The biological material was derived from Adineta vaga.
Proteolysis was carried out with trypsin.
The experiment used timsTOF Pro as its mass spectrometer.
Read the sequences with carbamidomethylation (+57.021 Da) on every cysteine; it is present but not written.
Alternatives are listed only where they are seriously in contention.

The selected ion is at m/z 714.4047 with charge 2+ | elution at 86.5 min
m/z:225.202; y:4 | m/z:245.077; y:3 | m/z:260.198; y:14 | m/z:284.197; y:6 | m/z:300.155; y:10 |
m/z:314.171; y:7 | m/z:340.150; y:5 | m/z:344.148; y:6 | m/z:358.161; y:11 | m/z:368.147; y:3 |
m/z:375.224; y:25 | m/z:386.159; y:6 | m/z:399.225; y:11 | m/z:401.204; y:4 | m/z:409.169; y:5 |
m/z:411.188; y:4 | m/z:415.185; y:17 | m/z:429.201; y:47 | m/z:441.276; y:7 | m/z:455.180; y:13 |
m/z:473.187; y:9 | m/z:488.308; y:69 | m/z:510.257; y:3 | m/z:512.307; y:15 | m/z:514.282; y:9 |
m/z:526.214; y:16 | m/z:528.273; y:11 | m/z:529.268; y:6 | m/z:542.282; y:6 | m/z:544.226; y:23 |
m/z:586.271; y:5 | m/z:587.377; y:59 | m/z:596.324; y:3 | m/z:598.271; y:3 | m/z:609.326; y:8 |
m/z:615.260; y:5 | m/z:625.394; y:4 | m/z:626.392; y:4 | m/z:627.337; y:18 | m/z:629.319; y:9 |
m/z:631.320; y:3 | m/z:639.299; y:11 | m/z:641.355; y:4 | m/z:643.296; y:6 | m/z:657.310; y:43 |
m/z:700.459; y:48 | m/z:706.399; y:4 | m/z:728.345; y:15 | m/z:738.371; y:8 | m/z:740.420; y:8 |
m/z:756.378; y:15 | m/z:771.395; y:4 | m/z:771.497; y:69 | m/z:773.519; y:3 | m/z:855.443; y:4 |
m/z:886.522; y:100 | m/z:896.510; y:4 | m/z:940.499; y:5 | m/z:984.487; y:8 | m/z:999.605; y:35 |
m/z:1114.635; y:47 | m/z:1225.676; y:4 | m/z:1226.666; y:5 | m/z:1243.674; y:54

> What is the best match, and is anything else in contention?
AIEDLDALVLDIK (99%)

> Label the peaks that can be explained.
260.198 y2, 375.224 y3, 488.308 y4, 587.377 y5, 700.459 y6, 771.497 y7, 886.522 y8, 999.605 y9, 1114.635 y10, 1243.674 y11, 314.171 b3, 429.201 b4, 542.282 b5, 657.310 b6, 728.345 b7, 940.499 b9, 1225.676 y11-18, 411.188 b4-18, 639.299 b6-18, 401.204 a4, 245.077 internal ED, 284.197 internal ALV, 300.155 internal LDA, 340.150 internal IED-18, 358.161 internal IED, 399.225 internal DALV, 415.185 internal DLDA, 473.187 internal EDLD

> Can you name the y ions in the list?
y2, y3, y4, y5, y6, y7, y8, y9, y10 and y11.

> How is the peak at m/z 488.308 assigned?
The m/z 488.308 peak is y4, meaning the last 4 residues (LDIK), charge 1+.

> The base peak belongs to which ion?
m/z 886.522 is due to y8, that is, the last 8 residues (DALVLDIK), charge 1+.